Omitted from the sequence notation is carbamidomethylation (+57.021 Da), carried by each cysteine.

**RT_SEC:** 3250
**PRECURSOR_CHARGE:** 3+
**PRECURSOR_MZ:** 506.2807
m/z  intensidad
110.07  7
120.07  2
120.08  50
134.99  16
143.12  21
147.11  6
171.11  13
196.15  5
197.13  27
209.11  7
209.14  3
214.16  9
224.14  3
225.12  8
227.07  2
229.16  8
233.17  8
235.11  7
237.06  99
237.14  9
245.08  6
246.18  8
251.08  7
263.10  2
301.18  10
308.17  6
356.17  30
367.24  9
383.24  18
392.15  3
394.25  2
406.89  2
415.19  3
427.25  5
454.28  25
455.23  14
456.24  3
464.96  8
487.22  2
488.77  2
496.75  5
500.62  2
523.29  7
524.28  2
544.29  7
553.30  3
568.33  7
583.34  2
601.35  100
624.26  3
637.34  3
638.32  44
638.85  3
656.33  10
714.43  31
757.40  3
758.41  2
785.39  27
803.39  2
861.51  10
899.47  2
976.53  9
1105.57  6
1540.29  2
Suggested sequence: QLGLEDFIFAHVK, probability 0.50; else QIGLEDFIFAHVK, probability 0.50
The sequence fits with Ile and with Leu.
Neutral mass: 1515.820 Da
Fragment annotation, assuming the first:
  147.11 y1
  246.18 y2
  383.24 y3
  454.28 y4
  601.35 y5
  301.18 y5++
  714.43 y6
  861.51 y7
  976.53 y8
  488.77 y8++
  1105.57 y9
  553.30 y9++
  406.89 y10+++
  656.33 b6
  803.39 b7
  229.16 y2-NH3
  544.29 y9-H2O++
  224.14 b2-H2O
  225.12 b2-NH3
  394.25 b4-H2O
  523.29 b5-H2O
  638.32 b6-H2O
  785.39 b7-H2O
  214.16 a2
  143.12 internal-LG-CO
  171.11 internal-LG
  209.11 internal-AH
  209.14 internal-HV-CO
  227.07 internal-ED-H2O
  235.11 internal-DF-CO
  237.14 internal-HV
  245.08 internal-ED
  263.10 internal-DF
  308.17 internal-AHV
  356.17 internal-FAH
  392.15 internal-EDF
  415.19 internal-GLED
  110.07 imm H
  120.08 imm F

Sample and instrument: Sample species: Homo sapiens. Method used for fragmentation: HCD.